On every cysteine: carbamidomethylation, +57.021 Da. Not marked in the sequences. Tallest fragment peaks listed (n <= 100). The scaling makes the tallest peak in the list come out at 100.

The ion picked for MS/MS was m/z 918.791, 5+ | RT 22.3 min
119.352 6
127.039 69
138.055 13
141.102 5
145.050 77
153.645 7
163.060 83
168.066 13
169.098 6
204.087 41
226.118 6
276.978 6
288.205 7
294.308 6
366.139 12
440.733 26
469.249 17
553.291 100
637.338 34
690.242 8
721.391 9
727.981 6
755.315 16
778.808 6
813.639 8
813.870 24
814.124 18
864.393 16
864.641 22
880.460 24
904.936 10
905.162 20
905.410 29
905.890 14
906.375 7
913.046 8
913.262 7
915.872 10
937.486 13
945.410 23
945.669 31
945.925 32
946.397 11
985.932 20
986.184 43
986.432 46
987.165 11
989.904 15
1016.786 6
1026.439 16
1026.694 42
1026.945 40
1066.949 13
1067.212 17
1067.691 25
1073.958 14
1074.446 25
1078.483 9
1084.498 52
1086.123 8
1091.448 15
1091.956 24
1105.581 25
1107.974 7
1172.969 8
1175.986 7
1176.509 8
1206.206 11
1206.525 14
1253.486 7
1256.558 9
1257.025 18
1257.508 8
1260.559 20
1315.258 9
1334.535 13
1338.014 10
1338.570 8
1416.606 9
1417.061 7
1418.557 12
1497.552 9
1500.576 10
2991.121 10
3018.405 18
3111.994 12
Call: DSEAFCHRN[+1540.5285]CSAATPAPAPAGPASHAELR at M+1, probability 0.90
Elemental formula: C184H290N44O88S2; Theoretical neutral mass: 4587.9011 Da; Intensity explained: 40%; Backbone bonds with an ion: 6 of 28; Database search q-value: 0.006; Order not shown by the fragments: D1-T14, P15-A16, P17-A18, P19-A20, P22-E27, L28-R29
Ions assigned:
HexNAc fragment oxonium: 138.055
HexNAc-2H2O oxonium: 168.066
HexNAc oxonium: 204.087
int PAG: 226.118
y2: 288.205
HexHexNAc oxonium: 366.139
y8(2+): 440.733
y9(2+): 469.249
y11(2+): 553.291
y13(2+): 637.338
y15(2+): 721.391
Y2(4+): 864.393
Y2(4+) 13C: 864.641
y8: 880.460
y9: 937.486
Y4(4+): 945.410
Y4(4+) 13C: 945.669
Y4(4+) 13C2: 945.925
Y5(4+): 985.932
Y5(4+) 13C: 986.184
Y5(4+) 13C2: 986.432
Y0(3+): 1016.786
Y1(3+): 1084.498
y11: 1105.581
Y3(3+): 1206.206

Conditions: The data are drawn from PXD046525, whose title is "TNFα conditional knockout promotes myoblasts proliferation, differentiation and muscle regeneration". The sample analysed here came from Mus musculus. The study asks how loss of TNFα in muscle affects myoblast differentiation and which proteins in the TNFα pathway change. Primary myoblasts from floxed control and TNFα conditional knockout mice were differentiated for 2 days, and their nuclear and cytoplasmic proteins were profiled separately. Experimental condition: material: primary myoblasts; genotype: floxed control (Tnf flox); time: 2 days differentiation; extract: cytoplasmic protein fraction. Protease: trypsin. Precursors were fragmented using HCD; instrument: Orbitrap Exploris 480.